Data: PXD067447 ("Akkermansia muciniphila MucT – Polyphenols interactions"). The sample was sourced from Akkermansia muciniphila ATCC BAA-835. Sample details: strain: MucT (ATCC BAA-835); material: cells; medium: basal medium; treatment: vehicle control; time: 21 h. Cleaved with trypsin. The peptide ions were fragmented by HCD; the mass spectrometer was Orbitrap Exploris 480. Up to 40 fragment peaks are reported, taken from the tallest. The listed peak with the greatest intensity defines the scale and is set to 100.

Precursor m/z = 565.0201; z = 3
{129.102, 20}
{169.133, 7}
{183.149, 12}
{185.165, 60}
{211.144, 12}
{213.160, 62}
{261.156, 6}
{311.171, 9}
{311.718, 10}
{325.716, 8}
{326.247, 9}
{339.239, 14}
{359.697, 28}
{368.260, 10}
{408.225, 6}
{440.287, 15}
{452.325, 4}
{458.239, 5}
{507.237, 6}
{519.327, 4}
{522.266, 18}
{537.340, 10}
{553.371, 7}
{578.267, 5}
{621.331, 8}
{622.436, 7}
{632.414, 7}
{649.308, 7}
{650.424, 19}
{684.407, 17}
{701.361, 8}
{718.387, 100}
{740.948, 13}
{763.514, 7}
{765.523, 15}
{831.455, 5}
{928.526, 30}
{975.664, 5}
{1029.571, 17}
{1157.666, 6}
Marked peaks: 261.156 is y2, 408.225 is y3, 522.266 is y4, 621.331 is y5, 311.171 is y5^2, 718.387 is y6, 359.697 is y6^2, 928.526 is y8, 1029.571 is y9, 1157.666 is y10, 684.407 is y12^2, 740.948 is y13^2, 213.160 is b2, 326.247 is b3, 765.523 is b7, 975.664 is b9, 129.102 is y1-H2O, 701.361 is y6-NH3, 185.165 is a2, 183.149 is internal-LP-CO, 211.144 is internal-LP, 339.239 is internal-PLK, 440.287 is internal-PLKT, 452.325 is internal-LPLK, 458.239 is internal-PVNF, 537.340 is internal-PLKTP, 650.424 is internal-PLKTPI
Rank 1: LVLPLKTPIPVNFNK
Confidence in the match: confident
Intensity explained: 85%
Cleavages seen: 10 of 14
Source protein: Cell division protein FtsA (Amuc_1101, B2UR42)
Species: Akkermansia muciniphila
Measured neutral mass: 1692.038 Da